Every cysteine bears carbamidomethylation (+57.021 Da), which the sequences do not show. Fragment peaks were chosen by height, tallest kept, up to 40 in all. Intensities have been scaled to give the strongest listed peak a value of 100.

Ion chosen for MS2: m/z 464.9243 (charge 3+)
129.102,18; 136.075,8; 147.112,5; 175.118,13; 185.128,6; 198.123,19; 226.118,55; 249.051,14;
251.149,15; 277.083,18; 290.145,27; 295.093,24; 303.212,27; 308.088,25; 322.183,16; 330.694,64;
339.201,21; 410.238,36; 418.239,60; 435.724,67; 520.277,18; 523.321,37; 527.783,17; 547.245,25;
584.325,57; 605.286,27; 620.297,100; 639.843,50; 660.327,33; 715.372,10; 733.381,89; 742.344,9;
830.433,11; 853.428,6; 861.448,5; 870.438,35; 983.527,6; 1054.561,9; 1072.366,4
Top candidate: PQLAIHLSDDRK [very high, 99%]
Elemental formula: C60H101N19O19 | Monoisotopic mass: 1391.7521 Da | Precursor error: -0.7 ppm | Bond coverage: 9 of 11 | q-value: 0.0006 | Protein match: Probable M18 family aminopeptidase 2 (apeB, I7FLC6) | Location: 148-159 | Taxon: Mycolicibacterium smegmatis | Measured neutral mass: 1391.751 Da | Specificity: one end was not made by the enzyme | Stretches of unproven order: P1-Q2, S8-D9
Assigned peaks: y1 +K (147.112), y2 +R (303.212), y3 +D (418.239), y5 +SD (620.297), y6 +L (733.381), y7 +H (870.438), y7^2 (435.724), y8 +I (983.527), y9 +A (1054.561), y9^2 (527.783), y10^2 +L (584.325), b2 +PQ (226.118), b3 +L (339.201), b4 +A (410.238), b5 +I (523.321), b6^2 +H (330.694), y1-H2O (129.102), y6-H2O (715.372), y11-NH3^2 (639.843), b6-NH3^2 (322.183), a2 (198.123), LA internal (185.128), IH internal (251.149)

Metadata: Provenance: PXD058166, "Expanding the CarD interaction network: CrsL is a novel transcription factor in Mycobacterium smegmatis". The origin of the sample is Mycolicibacterium smegmatis. Sample details: material: cells; genotype: ApeB-FLAG; treatment: anhydrotetracycline induction; dose: 10 ng/mL anhydrotetracycline; time: stationary phase (24 h); medium: Middlebrook 7H9 with 0.2% glycerol and 0.05% Tween 80; extract: anti-FLAG immunoprecipitation eluate. Digestion: trypsin. Peptides were fragmented with HCD and the spectra were recorded on Orbitrap Fusion Lumos.